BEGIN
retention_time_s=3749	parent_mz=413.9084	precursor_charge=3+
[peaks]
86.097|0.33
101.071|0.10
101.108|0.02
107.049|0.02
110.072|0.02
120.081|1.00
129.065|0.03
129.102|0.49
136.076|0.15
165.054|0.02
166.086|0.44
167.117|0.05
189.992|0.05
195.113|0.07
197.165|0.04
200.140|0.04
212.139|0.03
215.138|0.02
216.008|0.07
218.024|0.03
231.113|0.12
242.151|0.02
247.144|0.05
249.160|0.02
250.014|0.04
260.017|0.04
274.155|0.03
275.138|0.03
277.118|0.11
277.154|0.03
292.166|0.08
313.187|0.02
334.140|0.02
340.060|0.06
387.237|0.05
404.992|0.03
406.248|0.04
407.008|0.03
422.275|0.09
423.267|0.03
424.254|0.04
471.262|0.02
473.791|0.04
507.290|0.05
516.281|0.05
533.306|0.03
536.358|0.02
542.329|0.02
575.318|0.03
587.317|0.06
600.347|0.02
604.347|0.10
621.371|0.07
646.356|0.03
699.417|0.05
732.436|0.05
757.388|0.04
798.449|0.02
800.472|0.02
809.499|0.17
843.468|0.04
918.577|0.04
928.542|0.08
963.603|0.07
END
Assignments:
120.081 → F immonium
166.086 → y1
86.097 → L/I immonium
136.076 → Y immonium
277.118 → y2-NH3
101.071 → Q immonium
604.347 → b5
292.166 → b2
587.317 → b5-NH3
387.237 → b3-H2O
516.281 → b4-NH3
732.436 → b6
473.791 → b8++
200.140 → internal AK
274.155 → b2-H2O
275.138 → b2-NH3
277.154 → internal YL
423.267 → b7++
533.306 → b4
249.160 → internal YL-CO
101.108 → a1
242.151 → internal LQ
313.187 → internal LQA
215.138 → internal LT
Best match: KYLQAKLTQF [0.99]
Mods: none
Intensity explained: 56%
Cleavages seen: 7 of 9
Order taken from the database: K1-Y2, L3-Q4

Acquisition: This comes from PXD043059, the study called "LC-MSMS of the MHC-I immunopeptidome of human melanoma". In terms of species, the sample is from Homo sapiens. There was no protease digestion in this experiment. Acquired on orbitrap.